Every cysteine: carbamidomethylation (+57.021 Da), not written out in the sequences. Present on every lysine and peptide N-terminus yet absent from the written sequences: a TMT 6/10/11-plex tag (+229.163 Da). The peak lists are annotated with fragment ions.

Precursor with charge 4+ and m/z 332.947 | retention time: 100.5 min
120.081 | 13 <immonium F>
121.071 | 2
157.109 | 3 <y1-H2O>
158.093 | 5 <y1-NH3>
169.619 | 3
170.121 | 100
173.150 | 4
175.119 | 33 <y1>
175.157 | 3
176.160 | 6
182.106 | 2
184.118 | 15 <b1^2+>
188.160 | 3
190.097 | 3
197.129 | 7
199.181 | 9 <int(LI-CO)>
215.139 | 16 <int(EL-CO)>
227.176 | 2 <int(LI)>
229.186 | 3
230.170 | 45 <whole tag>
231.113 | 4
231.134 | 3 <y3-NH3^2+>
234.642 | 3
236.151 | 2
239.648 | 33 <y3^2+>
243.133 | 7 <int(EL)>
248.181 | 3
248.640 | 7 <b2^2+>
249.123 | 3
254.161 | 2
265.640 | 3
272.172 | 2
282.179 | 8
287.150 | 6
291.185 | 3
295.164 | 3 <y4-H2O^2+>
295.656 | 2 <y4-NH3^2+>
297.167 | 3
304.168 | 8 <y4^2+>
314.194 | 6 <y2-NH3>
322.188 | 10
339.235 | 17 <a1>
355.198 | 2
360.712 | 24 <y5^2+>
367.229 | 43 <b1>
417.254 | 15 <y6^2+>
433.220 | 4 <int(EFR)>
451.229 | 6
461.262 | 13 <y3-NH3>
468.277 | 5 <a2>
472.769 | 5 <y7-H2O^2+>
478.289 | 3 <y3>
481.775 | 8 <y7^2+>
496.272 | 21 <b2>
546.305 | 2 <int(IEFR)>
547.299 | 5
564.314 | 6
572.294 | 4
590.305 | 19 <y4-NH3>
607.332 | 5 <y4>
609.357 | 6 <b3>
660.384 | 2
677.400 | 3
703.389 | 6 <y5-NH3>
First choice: HELIEFRR
How sure: 99%
Other candidates: nothing close
Molecular formula: C57[13C]4H98N17[15N]O15
Monoisotopic mass: 1327.7564 Da
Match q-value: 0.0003
Taxon: Homo sapiens

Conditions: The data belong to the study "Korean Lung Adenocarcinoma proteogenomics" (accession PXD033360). The sample was obtained from Homo sapiens. Recorded for this sample: material: lung tissue; clinical group: never-smoker lung adenocarcinoma without EGFR or ALK alteration; extract: tryptic peptides, high-pH reversed-phase fraction, global proteome; fraction: 18. Protease: trypsin. Instrument: Q Exactive, HCD.